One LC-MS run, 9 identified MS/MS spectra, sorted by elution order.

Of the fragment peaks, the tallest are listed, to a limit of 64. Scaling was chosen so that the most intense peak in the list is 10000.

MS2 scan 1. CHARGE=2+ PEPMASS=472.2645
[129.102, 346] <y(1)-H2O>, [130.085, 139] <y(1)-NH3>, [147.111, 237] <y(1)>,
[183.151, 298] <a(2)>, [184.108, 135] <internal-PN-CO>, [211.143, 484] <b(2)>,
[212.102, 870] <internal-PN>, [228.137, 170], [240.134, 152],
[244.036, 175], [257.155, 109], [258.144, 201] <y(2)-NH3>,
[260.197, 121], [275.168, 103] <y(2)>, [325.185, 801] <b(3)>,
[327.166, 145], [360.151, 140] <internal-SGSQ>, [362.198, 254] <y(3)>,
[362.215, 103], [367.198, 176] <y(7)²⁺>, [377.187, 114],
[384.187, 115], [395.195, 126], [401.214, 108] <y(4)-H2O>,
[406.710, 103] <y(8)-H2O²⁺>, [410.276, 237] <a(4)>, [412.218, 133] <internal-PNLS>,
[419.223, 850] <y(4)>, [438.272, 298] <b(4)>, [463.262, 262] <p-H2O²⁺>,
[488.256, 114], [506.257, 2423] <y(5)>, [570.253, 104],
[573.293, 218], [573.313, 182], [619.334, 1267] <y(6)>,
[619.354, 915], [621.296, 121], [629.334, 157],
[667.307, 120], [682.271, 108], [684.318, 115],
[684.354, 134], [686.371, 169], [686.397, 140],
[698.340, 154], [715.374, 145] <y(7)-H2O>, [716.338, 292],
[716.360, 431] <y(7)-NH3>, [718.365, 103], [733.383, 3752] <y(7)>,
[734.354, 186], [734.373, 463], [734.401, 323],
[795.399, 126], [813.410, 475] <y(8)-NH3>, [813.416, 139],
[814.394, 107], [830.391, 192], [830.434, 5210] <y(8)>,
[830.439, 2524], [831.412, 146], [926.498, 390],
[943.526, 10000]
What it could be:
1) LPNLSGSQK	very high
Modified residues: none; Mass error: +1.1 ppm; Explained intensity: 51%; Bonds covered: 8 of 8; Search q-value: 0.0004

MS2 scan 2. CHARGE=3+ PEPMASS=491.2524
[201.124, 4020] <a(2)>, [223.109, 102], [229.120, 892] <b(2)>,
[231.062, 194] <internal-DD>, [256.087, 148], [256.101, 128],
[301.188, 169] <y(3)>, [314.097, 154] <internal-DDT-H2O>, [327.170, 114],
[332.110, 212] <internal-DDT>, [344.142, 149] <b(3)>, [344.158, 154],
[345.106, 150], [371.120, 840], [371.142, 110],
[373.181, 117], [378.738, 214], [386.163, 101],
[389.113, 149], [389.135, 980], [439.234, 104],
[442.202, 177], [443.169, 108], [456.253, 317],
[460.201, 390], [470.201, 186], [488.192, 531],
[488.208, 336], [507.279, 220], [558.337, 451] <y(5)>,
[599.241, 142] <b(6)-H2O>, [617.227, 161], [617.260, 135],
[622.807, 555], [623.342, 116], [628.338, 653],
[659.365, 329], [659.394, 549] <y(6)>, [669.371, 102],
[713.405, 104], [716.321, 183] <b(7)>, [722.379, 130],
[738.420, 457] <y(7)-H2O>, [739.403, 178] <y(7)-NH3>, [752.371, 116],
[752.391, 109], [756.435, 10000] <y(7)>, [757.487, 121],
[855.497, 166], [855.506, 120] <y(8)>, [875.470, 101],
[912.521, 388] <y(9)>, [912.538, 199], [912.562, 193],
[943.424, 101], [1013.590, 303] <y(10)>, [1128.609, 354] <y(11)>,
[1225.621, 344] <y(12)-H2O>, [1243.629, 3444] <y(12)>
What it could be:
1) DIDDTGVPTTRPGK	very high
Modified residues: none; Mass error: +2.7 ppm; Explained intensity: 71%; Bonds covered: 9 of 13; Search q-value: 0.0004

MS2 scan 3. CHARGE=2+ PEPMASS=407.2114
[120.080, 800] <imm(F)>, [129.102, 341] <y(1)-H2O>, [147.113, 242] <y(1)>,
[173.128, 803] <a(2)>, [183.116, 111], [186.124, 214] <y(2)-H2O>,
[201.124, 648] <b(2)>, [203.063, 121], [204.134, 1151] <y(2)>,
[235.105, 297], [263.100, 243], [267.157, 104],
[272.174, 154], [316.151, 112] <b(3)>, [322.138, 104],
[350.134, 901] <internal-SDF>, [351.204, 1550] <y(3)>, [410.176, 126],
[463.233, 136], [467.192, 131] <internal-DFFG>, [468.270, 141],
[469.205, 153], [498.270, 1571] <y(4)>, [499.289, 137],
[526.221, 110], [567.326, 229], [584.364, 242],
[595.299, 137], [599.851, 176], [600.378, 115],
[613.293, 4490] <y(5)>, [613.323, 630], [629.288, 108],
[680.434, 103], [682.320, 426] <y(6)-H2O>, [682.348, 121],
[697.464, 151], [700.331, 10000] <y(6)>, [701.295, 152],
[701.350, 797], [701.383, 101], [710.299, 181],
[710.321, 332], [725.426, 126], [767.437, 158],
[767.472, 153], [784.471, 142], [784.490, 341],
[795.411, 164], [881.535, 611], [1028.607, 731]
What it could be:
1) LSDFFGK	very high
Modified residues: none; Mass error: +1.7 ppm; Explained intensity: 75%; Bonds covered: 6 of 6; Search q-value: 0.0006

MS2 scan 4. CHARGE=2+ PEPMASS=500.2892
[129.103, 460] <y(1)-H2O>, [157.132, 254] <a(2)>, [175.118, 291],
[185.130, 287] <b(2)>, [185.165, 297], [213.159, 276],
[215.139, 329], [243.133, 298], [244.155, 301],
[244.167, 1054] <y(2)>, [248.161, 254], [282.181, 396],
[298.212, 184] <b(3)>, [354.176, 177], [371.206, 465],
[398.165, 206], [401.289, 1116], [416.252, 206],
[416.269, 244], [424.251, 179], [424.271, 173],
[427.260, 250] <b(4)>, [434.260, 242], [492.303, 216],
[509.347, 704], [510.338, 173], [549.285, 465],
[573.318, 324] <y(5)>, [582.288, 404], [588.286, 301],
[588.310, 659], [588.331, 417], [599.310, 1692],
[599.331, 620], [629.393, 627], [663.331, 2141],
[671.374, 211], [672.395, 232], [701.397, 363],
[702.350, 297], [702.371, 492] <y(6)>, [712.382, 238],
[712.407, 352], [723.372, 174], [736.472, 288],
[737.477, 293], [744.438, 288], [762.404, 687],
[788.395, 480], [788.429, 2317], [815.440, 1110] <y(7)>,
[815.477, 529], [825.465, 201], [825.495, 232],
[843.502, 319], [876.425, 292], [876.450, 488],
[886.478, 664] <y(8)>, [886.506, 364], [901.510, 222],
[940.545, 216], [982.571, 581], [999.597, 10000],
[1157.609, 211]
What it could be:
1) IALEITDPK	high
Modified residues: none; Mass error: -1.0 ppm; Explained intensity: 13%; Bonds covered: 5 of 8; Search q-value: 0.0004

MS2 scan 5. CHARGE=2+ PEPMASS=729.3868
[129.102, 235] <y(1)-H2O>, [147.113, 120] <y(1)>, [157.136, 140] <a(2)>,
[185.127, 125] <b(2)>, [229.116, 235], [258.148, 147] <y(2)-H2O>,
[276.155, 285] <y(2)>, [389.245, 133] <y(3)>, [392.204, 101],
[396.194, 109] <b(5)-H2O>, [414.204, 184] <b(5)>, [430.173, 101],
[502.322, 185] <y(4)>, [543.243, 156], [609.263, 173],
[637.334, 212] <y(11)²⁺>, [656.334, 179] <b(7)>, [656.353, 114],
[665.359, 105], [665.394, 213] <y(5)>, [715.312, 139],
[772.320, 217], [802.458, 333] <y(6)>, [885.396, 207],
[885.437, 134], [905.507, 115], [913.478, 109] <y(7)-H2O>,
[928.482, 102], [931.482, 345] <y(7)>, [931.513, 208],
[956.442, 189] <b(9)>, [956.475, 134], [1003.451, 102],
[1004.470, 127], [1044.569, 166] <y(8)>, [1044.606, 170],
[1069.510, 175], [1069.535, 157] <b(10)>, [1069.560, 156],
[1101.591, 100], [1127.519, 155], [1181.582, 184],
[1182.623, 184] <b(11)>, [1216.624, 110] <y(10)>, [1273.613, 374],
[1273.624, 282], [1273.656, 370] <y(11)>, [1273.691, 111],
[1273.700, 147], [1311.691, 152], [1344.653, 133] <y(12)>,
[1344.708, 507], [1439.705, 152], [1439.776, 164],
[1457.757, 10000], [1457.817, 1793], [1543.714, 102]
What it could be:
1) LAGGDIEHYLLEK	very high
Modified residues: none; Mass error: +2.0 ppm; Explained intensity: 20%; Bonds covered: 11 of 12; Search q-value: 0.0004

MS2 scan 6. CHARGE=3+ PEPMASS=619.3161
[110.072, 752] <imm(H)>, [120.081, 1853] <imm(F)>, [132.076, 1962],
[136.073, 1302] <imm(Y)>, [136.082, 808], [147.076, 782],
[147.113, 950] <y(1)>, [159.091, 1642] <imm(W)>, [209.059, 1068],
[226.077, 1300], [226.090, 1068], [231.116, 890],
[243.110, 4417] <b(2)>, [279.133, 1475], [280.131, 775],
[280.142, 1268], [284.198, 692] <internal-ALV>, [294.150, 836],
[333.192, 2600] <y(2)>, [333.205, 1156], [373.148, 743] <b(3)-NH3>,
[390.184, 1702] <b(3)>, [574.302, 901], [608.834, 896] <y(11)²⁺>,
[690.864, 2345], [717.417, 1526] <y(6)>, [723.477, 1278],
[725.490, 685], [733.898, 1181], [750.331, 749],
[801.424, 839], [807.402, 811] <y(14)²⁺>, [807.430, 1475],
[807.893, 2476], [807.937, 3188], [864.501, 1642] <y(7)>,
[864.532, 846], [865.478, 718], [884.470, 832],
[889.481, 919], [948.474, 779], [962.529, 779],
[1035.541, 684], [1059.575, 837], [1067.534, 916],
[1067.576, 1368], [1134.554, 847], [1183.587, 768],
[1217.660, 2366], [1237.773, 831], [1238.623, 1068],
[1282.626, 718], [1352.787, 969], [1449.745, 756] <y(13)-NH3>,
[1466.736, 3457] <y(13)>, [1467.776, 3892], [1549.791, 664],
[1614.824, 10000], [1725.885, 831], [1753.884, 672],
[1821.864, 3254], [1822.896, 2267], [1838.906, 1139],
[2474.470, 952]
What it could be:
1) NQFSYGTGHFTALVWK	high
Modified residues: none; Mass error: +11.4 ppm; Explained intensity: 27%; Bonds covered: 7 of 15; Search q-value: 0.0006

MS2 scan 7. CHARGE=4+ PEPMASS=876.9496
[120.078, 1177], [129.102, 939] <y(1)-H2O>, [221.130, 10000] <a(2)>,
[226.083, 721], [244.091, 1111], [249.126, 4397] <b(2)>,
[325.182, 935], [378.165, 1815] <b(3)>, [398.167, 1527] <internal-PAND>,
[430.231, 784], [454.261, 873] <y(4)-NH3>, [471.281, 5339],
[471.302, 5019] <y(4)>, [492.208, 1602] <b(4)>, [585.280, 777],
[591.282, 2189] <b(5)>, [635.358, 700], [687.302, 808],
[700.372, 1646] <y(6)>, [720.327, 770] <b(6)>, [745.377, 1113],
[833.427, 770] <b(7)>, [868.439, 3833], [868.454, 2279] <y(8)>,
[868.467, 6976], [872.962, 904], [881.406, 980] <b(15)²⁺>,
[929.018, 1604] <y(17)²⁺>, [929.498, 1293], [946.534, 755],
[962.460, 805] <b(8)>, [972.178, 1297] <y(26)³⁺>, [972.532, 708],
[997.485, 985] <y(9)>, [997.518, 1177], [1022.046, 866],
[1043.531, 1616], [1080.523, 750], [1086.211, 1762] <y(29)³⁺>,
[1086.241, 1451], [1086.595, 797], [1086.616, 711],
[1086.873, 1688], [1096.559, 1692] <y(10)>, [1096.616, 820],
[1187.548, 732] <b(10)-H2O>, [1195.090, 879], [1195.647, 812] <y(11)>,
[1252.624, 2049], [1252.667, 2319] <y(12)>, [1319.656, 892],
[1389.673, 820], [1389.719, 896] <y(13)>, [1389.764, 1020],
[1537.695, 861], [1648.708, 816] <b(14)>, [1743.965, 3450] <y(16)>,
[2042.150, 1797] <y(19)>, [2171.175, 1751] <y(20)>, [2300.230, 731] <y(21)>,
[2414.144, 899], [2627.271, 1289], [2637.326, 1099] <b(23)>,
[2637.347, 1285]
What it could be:
1) TFENVELEKDEEGQIIQLHGVVEPANDPNLK	very high
Modified residues: none; Mass error: +7.8 ppm; Explained intensity: 55%; Bonds covered: 20 of 30; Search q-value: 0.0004

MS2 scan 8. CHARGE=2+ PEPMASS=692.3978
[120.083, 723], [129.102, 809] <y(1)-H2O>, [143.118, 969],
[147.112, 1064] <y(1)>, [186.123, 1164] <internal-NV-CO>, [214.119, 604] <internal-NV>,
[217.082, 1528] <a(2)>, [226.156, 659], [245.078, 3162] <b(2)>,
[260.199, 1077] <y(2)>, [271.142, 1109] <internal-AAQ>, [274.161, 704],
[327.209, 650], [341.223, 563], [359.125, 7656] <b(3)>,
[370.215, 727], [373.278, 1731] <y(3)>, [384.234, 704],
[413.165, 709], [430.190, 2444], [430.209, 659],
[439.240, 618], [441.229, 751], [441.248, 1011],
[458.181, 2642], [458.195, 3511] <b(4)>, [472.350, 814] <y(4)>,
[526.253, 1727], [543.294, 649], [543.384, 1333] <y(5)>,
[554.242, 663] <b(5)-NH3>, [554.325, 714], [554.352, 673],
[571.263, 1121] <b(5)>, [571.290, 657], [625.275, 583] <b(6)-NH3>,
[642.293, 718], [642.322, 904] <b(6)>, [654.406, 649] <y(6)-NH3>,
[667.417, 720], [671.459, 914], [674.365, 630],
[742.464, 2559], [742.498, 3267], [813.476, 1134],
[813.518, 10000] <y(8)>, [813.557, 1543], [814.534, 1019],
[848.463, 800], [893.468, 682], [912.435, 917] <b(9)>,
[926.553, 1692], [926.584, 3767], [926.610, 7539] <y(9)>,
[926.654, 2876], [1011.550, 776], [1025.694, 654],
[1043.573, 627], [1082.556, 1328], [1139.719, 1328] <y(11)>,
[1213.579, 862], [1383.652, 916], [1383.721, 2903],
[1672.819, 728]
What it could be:
1) DENVLAAQAVLLK	very high
Modified residues: none; Mass error: +3.0 ppm; Explained intensity: 50%; Bonds covered: 10 of 12; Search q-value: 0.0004

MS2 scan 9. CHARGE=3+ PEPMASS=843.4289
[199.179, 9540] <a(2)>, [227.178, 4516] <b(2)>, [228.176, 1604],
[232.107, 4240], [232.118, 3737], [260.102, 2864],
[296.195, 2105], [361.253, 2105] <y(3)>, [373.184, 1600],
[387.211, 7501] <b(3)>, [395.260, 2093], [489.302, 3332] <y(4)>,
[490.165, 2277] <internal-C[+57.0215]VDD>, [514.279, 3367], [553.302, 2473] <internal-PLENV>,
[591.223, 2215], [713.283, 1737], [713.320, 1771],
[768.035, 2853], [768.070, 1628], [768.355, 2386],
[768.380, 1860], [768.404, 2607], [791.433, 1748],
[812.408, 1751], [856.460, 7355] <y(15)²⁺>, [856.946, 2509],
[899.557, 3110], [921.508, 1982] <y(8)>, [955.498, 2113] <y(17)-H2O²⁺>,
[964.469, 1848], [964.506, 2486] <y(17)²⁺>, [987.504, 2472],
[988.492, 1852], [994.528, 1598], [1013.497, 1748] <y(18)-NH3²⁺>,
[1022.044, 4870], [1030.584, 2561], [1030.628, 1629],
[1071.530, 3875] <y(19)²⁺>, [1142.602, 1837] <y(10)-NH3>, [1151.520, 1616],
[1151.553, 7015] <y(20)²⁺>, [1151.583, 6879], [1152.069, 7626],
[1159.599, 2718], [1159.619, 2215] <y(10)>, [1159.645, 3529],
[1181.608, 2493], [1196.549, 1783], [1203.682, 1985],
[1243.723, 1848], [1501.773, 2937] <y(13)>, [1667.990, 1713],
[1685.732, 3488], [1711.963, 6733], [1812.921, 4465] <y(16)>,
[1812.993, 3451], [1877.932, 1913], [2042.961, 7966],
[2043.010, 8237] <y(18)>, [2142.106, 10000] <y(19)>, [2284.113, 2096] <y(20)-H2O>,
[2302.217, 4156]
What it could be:
1) IIC[+57.0215]VDDTPLENVTHDFAVQTLK	high
Modified residues: carbamidomethylation on C3; Mass error: +0.8 ppm; Explained intensity: 42%; Bonds covered: 11 of 21; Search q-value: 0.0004

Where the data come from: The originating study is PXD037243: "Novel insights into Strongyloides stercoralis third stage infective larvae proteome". Source species: Strongyloides stercoralis. The study characterises the proteome of Strongyloides stercoralis infective third-stage larvae (iL3) cultured from the stool of an infected person. Identified proteins were annotated by GO and InterPro terms and screened for low homology and predicted B-cell epitopes to propose serodiagnostic candidates. There is no comparison between conditions. Digested with trypsin. MS used: TripleTOF 5600.